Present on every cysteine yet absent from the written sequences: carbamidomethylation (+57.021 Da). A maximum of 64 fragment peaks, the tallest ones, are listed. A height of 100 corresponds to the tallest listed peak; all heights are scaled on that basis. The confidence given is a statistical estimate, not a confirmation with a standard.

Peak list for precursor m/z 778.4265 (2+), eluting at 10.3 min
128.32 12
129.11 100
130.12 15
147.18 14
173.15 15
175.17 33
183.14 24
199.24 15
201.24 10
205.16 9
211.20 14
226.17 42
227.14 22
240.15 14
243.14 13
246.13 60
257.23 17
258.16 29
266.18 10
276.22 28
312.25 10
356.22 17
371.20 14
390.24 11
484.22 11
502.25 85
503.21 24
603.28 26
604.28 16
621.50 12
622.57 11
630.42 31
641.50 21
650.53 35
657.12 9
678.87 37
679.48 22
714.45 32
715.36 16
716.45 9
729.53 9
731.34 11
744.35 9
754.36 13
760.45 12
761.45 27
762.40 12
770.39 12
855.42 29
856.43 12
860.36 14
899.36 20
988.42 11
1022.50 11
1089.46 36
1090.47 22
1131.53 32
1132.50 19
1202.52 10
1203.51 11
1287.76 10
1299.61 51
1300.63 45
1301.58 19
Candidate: KKPLTQEQLEDAR, very strong
Monoisotopic mass: 1554.8366 Da; Precursor mass error: +1.2 ppm; Bonds covered: 10 of 12; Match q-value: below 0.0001; Residues the ladder does not order: L9-D11
Annotation:
128.32 12 n/a
129.11 100 n/a
130.12 15 n/a
147.18 14 n/a
173.15 15 n/a
175.17 33 y1
183.14 24 n/a
199.24 15 n/a
201.24 10 n/a
205.16 9 n/a
211.20 14 n/a
226.17 42 n/a
227.14 22 n/a
240.15 14 b2-17
243.14 13 n/a
246.13 60 y2
257.23 17 b2
258.16 29 n/a
266.18 10 n/a
276.22 28 n/a
312.25 10 n/a
356.22 17 n/a
371.20 14 n/a
390.24 11 n/a
484.22 11 n/a
502.25 85 n/a
503.21 24 n/a
603.28 26 y5
604.28 16 n/a
621.50 12 n/a
622.57 11 n/a
630.42 31 n/a
641.50 21 n/a
650.53 35 y11^2+
657.12 9 n/a
678.87 37 n/a
679.48 22 b6-17
714.45 32 y12^2+
715.36 16 n/a
716.45 9 n/a
729.53 9 n/a
731.34 11 y6
744.35 9 n/a
754.36 13 n/a
760.45 12 n/a
761.45 27 n/a
762.40 12 n/a
770.39 12 n/a
855.42 29 n/a
856.43 12 n/a
860.36 14 y7
899.36 20 n/a
988.42 11 y8
1022.50 11 n/a
1089.46 36 y9
1090.47 22 y9 13C
1131.53 32 n/a
1132.50 19 n/a
1202.52 10 y10
1203.51 11 n/a
1287.76 10 n/a
1299.61 51 y11
1300.63 45 y11 13C
1301.58 19 n/a

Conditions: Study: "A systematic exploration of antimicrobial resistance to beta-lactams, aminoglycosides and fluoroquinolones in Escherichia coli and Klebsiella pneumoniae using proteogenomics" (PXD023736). In terms of species, the sample is from Escherichia coli. Experimental condition: material: cell pellet; medium: Mueller-Hinton II broth; time: overnight culture. The enzyme used for digestion was trypsin. These are HCD spectra acquired on Orbitrap Fusion Lumos. Fragments were measured at unit resolution, so match them within 0.5 m/z.